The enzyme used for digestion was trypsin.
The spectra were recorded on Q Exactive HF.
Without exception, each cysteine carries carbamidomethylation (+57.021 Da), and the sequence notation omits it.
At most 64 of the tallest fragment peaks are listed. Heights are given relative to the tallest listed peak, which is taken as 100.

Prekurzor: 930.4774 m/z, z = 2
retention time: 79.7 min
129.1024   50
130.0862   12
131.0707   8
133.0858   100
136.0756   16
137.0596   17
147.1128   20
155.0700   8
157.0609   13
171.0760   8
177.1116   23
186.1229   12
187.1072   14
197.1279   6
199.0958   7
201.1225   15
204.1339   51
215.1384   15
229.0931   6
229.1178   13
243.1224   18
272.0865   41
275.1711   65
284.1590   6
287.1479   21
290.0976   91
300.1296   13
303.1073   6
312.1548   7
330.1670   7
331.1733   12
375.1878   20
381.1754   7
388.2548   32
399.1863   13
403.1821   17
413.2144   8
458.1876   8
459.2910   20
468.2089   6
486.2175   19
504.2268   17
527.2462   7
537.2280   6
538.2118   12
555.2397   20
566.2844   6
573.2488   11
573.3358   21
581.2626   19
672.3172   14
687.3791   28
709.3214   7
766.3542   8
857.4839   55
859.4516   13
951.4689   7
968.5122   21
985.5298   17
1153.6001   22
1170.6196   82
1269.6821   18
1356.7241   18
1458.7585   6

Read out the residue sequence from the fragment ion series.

From precursor m/z 930.4774 and charge 2+, the neutral mass comes to 1858.940 Da.

Stepping through the y ions from the C-terminus, beginning from water plus a proton (19.018):
y1 147.1128: +128.0950 = K
y2 204.1339: +57.0211 = G
y3 275.1711: +71.0372 = A
y4 388.2548: +113.0837 = L/I
y5 459.2910: +71.0362 = A
y6 573.3358: +114.0448 = N
y7 687.3791: +114.0433 = N
y9 857.4839: +170.1048 = a gap that could be A + V, or G + L/I
y10 985.5298: +128.0459 = Q
y12 1170.6196: +185.0898 = a gap that could be A + N, or G + Q
y13 1269.6821: +99.0625 = V
y14 1356.7241: +87.0420 = S
From the end of the y ladder to the whole peptide (MH+): 503.22 = a gap, not read here

b ladder, starting at 1.007 for a proton, read from the N-terminus:
b 290.0976: +289.0903 = a gap that could be C(+57.02) + E
b 403.1821: +113.0845 = L/I
b 504.2268: +101.0447 = T

Combined: <289.0903>LTSV<185.0898>Q<170.1048>NNALAGK. These steps give only the mass of each gap. L = Leu or Ile.

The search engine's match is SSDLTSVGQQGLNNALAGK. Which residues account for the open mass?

289.0903: SSD, 289.091 by calculation
185.0898: GQ, 185.080 by calculation
170.1048: GL, 170.106 by calculation
Peptide mass: 1858.938 Da (calculated).

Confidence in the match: 0.99
Peak labels:
- b3, 290.10
- y12, 1170.62
- y3, 275.17
- y9, 857.48
- y2, 204.13
- y1-H2O, 129.10
- b3-H2O, 272.09
- y4, 388.25
- y7, 687.38
- y12-NH3, 1153.60
- y10-NH3, 968.51
- y6, 573.34
- y1, 147.11
- y5, 459.29
- a4, 375.19
- b5-H2O, 486.22
- y13, 1269.68
- y14, 1356.72
- b4, 403.18
- b5, 504.23
- y10, 985.53
- internal DL-CO, 201.12
- internal LT, 215.14
- b7-H2O, 672.32
- y2-NH3, 187.11
- internal DL, 229.12
- internal NNA, 300.13
- b2-H2O, 157.06
- y2-H2O, 186.12
- y1-NH3, 130.09
- b6-H2O, 573.25
- internal VGQQ, 413.21
- internal DLT, 330.17
- internal DLT-H2O, 312.15
- internal NN, 229.09
- internal LT-H2O, 197.13